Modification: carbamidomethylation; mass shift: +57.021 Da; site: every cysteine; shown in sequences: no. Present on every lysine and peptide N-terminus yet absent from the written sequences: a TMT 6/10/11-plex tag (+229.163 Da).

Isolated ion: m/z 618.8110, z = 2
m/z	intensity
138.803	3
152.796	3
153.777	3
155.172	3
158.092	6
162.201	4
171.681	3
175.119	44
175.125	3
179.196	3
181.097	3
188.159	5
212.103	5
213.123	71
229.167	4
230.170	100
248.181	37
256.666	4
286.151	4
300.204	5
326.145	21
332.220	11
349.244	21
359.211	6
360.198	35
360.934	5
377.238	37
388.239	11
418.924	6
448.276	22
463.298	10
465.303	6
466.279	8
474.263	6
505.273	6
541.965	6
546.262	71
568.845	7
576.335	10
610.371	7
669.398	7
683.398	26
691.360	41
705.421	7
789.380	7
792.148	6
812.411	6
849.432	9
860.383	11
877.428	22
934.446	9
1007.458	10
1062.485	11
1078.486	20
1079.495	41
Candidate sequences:
* FAQDGEGQR	99%
Modified residues: only the fixed ones
Molecular formula: C49[13C]4H82N15[15N]O18
Backbone bonds with an ion: 7 of 8
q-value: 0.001
Taxon: Homo sapiens
Peptide ends: one end was not made by the enzyme
Explained peaks: intact tag = 230.170, y5 = 546.262, y1 = 175.119, b4 = 691.360, b1 = 377.238, y3 = 360.198, b6 = 877.428, b2 = 448.276, a1 = 349.244, y8 = 860.383, b3 = 576.335, a6 = 849.432, b7 = 934.446, y1-NH3 = 158.092, y2-NH3 = 286.151

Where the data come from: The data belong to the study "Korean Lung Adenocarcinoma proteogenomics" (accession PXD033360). The origin of the sample is Homo sapiens. The sample: material: lung tissue; clinical group: never-smoker lung adenocarcinoma without EGFR or ALK alteration; extract: tryptic peptides, high-pH reversed-phase fraction, global proteome; fraction: 3. The peptides result from digestion with trypsin. Note that the data were acquired on Q Exactive with HCD fragmentation.